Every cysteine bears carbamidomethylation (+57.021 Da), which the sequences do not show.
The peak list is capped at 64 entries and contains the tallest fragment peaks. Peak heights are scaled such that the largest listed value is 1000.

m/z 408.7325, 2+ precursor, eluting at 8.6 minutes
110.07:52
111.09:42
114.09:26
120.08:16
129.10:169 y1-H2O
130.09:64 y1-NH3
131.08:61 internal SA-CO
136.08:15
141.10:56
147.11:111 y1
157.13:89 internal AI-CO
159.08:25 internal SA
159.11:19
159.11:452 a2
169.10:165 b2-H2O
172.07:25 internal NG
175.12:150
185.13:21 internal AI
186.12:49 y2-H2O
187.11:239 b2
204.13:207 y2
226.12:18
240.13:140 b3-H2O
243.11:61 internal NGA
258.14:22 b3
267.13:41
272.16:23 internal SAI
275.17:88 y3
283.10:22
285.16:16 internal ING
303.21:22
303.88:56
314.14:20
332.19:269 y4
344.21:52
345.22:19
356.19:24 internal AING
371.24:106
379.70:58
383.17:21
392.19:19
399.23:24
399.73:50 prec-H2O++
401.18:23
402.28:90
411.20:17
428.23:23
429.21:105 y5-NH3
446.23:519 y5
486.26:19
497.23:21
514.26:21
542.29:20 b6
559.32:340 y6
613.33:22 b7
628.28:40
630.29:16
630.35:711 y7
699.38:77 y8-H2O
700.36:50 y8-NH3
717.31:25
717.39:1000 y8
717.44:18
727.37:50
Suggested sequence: VSAINGAGK - near certain
Modifications: none | Molecular formula: C34H61N11O12 | Precursor error: +0.4 ppm | Matched intensity: 81% | From protein: Titin (TTN, Q8WZ42) | Position in protein: 29255-29263 | Species: Homo sapiens | Order not fixed by the main ion series: none

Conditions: Source species: Homo sapiens. Deep label-free proteomics of cardiac biopsies taken during mitral valve surgery from patients with mitral valve regurgitation and dilated left atrium but no atrial fibrillation, comparing right atrium, left atrium and left ventricle. These runs cover only right atrial biopsies from three individuals, each pre-fractionated into 12 high-pH fractions. Recorded for this sample: material: right atrium biopsy; clinical group: mitral valve regurgitation; fraction: 8. Proteolysis: trypsin. Fragmentation was carried out by HCD, with Q Exactive as the instrument.